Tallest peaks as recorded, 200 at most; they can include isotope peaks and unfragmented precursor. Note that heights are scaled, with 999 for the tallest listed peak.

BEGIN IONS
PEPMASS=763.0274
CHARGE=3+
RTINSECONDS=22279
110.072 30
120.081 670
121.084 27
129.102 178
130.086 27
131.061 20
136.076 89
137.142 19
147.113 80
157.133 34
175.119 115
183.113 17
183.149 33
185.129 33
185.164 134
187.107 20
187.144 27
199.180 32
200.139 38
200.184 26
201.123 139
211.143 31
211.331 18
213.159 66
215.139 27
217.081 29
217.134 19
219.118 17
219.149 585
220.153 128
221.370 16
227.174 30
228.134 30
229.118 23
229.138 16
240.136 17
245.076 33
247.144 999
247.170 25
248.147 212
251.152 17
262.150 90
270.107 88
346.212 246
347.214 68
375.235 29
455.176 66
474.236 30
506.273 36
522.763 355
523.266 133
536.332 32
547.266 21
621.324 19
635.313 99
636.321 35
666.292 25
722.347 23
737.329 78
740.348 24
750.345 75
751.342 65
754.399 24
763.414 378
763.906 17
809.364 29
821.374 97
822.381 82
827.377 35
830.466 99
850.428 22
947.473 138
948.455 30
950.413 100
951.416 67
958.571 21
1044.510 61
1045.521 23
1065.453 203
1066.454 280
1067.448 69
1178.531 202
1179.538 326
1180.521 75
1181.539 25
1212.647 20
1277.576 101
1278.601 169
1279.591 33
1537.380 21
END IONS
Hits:
1) ISSEHSVSPGDFPPLAMMQEK, probability 0.90
Modifications: none; Order not shown by the fragments: I1-S2, S3-V7, P9-F12, M17-E20
Explained peaks:
147.113 y1
666.292 y5
737.329 y6
850.428 y7
947.473 y8
474.236 y8++
1044.510 y9
522.763 y9++
201.123 b2
740.348 b7
827.377 b8
129.102 y1-H2O
130.086 y1-NH3
183.113 b2-H2O
722.347 b7-H2O
809.364 b8-H2O
270.107 int PGD
110.072 imm H
120.081 imm F
121.084 imm F isotope
523.266 y9++ isotope
1045.521 y9 isotope

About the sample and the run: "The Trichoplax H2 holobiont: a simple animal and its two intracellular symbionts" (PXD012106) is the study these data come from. Sample species: Trichoplax sp. H2. Experimental condition: material: whole animals. Proteins were digested with trypsin. The spectra come from Q Exactive, and fragmentation was by HCD.